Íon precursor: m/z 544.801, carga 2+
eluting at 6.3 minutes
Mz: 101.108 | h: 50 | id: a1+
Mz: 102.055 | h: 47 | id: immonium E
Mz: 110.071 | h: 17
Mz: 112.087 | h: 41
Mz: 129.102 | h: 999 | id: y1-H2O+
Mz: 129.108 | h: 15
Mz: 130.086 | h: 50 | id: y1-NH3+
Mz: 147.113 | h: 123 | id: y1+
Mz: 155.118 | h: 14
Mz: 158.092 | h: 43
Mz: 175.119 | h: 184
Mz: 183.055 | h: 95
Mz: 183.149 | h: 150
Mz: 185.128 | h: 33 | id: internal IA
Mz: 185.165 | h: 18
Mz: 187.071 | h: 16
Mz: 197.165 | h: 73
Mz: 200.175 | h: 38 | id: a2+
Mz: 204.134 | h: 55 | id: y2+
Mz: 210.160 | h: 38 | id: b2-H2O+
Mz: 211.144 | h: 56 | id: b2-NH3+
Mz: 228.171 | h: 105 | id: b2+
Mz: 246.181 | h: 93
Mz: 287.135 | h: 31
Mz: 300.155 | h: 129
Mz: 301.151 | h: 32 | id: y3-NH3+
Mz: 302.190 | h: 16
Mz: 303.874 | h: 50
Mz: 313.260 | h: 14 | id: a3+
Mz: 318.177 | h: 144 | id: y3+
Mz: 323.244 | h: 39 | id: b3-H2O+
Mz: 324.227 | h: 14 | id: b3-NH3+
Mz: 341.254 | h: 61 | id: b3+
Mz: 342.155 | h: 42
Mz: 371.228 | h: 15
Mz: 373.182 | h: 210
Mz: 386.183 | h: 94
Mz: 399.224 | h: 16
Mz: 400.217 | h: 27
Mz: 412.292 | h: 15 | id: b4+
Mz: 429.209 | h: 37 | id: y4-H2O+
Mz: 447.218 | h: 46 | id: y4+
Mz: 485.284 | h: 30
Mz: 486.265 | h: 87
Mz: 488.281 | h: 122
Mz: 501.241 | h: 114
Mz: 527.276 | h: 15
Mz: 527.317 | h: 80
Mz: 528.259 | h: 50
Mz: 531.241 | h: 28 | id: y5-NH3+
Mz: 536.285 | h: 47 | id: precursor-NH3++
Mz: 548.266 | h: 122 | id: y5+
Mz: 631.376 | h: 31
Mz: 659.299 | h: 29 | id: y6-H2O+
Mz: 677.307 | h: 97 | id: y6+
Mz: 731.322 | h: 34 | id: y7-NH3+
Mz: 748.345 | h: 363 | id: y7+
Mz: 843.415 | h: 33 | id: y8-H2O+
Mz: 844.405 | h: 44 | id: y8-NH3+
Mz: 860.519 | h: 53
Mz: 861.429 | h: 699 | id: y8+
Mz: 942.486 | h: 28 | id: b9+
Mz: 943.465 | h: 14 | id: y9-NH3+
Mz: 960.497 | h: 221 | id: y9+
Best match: KVIAETENGK
Conf.: confident, 99%
Lower-ranked matches: none close
Calculated mass: 1087.5873 Da; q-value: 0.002; Protein match: Myosin-6 (MYH6, P13533); Location: 58-67; Taxon: Homo sapiens; Measured neutral mass: 1087.587 Da

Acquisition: The specimen is from Homo sapiens. Recorded for this sample: material: right atrium biopsy; clinical group: mitral valve regurgitation; fraction: 6. The peptides result from digestion with trypsin. Peptides were fragmented with HCD and the spectra were recorded on Q Exactive.